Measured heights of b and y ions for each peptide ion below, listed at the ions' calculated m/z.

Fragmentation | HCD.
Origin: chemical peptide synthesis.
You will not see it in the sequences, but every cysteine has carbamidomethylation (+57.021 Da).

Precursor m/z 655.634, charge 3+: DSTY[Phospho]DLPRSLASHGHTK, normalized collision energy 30
BEGIN PEAKS
147.113	0.09 = y1
203.066	0.28 = b2
248.160	0.17 = y2
290.154	0.07 = y5^2
385.219	0.06 = y3
442.241	0.16 = y4
547.144	0.06 = b4
547.297	0.08 = y10^2
579.300	0.07 = y5
595.823	0.82 = y11^2
652.365	0.50 = y12^2
662.171	0.10 = b5
666.332	0.18 = y6
709.879	0.52 = y13^2
737.369	0.23 = y7
831.393	1.00 = y14^2
881.917	0.84 = y15^2
END PEAKS

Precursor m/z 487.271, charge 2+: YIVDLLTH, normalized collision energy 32
BEGIN PEAKS
156.077	0.86 = y1
242.150	0.02 = y4^2
257.124	1.00 = y2
277.155	0.44 = b2
370.208	0.25 = y3
376.223	0.02 = b3
483.293	0.27 = y4
491.250	0.02 = b4
598.320	0.36 = y5
697.388	0.93 = y6
810.472	0.12 = y7
END PEAKS

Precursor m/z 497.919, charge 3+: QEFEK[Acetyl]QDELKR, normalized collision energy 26
BEGIN PEAKS
175.119	0.14 = y1
208.653	0.03 = y3^2
258.108	0.11 = b2
273.174	0.06 = y4^2
303.214	0.08 = y2
330.687	0.11 = y5^2
394.717	0.23 = y6^2
416.298	0.10 = y3
479.769	0.83 = y7^2
544.291	0.56 = y8^2
545.341	0.11 = y4
617.825	1.00 = y9^2
660.367	0.28 = y5
682.346	0.11 = y10^2
788.426	0.14 = y6
958.532	0.02 = y7
END PEAKS

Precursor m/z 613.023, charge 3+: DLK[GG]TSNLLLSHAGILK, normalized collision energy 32
BEGIN PEAKS
147.113	0.28 = y1
229.118	0.11 = b2
260.197	0.18 = y2
319.703	0.10 = y6^2
363.219	0.13 = y7^2
419.761	0.12 = y8^2
430.302	0.16 = y4
471.256	0.53 = b3
476.303	0.06 = y9^2
501.340	0.23 = y5
532.845	0.04 = y10^2
572.304	0.06 = b4
589.866	0.07 = y11^2
633.382	0.20 = y12^2
638.398	0.33 = y6
659.336	0.09 = b5
683.906	0.53 = y13^2
725.430	0.87 = y7
732.894	0.06 = b13^2
773.379	0.11 = b6
804.975	0.25 = y14^2
838.515	1.00 = y8
886.463	0.20 = b7
951.599	0.45 = y9
999.547	0.08 = b8
1064.683	0.11 = y10
1178.726	0.05 = y11
1265.758	0.07 = y12
1366.805	0.03 = y13
END PEAKS

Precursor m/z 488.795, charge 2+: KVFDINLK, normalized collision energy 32
BEGIN PEAKS
147.113	0.33 = y1
228.171	0.10 = b2
244.166	0.18 = y4^2
260.197	0.20 = y2
374.240	0.27 = y3
375.239	0.07 = b3
487.324	0.33 = y4
602.351	0.20 = y5
717.393	0.07 = b6
749.419	1.00 = y6
830.477	0.05 = b7
848.488	0.52 = y7
END PEAKS

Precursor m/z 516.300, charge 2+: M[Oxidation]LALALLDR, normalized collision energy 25
BEGIN PEAKS
175.119	0.07 = y1
261.127	0.70 = b2
290.146	0.07 = y2
332.164	0.59 = b3
403.230	0.15 = y3
445.248	0.14 = b4
587.351	0.61 = y5
629.369	0.04 = b6
700.435	0.74 = y6
742.453	0.01 = b7
771.472	1.00 = y7
884.556	0.08 = y8
END PEAKS

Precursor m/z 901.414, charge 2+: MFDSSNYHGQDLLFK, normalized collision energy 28
BEGIN PEAKS
147.113	0.36 = y1
279.116	0.15 = b2
294.181	1.00 = y2
394.143	0.23 = b3
407.265	0.32 = y3
481.175	0.06 = b4
520.349	0.36 = y4
617.814	0.04 = y10^2
635.376	0.11 = y5
641.743	0.14 = b11^2
661.330	0.19 = y11^2
682.250	0.04 = b6
698.285	0.14 = b12^2
704.846	0.70 = y12^2
754.827	0.04 = b13^2
762.360	0.41 = y13^2
820.456	0.57 = y7
835.894	0.33 = y14^2
845.313	0.17 = b7
957.515	0.58 = y8
982.372	0.31 = b8
1039.394	0.04 = b9
1120.579	0.24 = y9
1167.452	0.06 = b10
1234.621	0.22 = y10
1282.479	0.27 = b11
1321.654	0.20 = y11
1395.563	0.25 = b12
1408.686	0.12 = y12
1508.647	0.35 = b13
1523.713	0.13 = y13
END PEAKS

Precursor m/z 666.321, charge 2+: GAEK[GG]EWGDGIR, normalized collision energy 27
BEGIN PEAKS
129.066	0.10 = b2
175.119	0.17 = y1
258.108	0.05 = b3
288.203	0.03 = y2
345.224	0.33 = y3
460.251	0.11 = y4
500.246	0.29 = b4
517.273	0.70 = y5
537.770	0.44 = y8^2
602.291	0.30 = y9^2
629.289	0.27 = b5
637.810	0.32 = y10^2
703.352	1.00 = y6
815.368	0.20 = b6
832.395	0.99 = y7
872.390	0.03 = b7
987.417	0.08 = b8
1044.438	0.02 = b9
1074.533	0.23 = y8
1157.522	0.06 = b10
1203.575	0.05 = y9
END PEAKS

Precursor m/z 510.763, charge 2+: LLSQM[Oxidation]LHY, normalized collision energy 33
BEGIN PEAKS
182.081	0.30 = y1
227.175	0.25 = b2
314.207	0.02 = b3
319.140	0.46 = y2
397.679	0.03 = y6^2
432.224	0.11 = y3
454.221	0.03 = y7^2
579.260	0.06 = y4
707.318	0.07 = y5
794.350	1.00 = y6
907.434	0.19 = y7
END PEAKS

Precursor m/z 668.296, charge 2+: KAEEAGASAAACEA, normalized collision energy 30
BEGIN PEAKS
200.139	0.02 = b2
219.098	0.20 = y2
329.182	0.05 = b3
372.680	0.02 = b8^2
379.128	0.65 = y3
408.198	0.19 = b9^2
443.717	0.57 = b10^2
450.165	0.13 = y4
458.225	0.08 = b4
479.235	0.24 = b11^2
521.202	0.05 = y5
529.262	0.11 = b5
559.251	0.06 = b12^2
586.283	0.07 = b6
592.240	0.04 = y6
623.772	0.04 = b13^2
657.320	0.28 = b7
679.272	0.04 = y7
744.352	0.18 = b8
807.330	0.03 = y9
815.389	0.48 = b9
886.427	0.74 = b10
957.464	1.00 = b11
1117.494	0.35 = b12
END PEAKS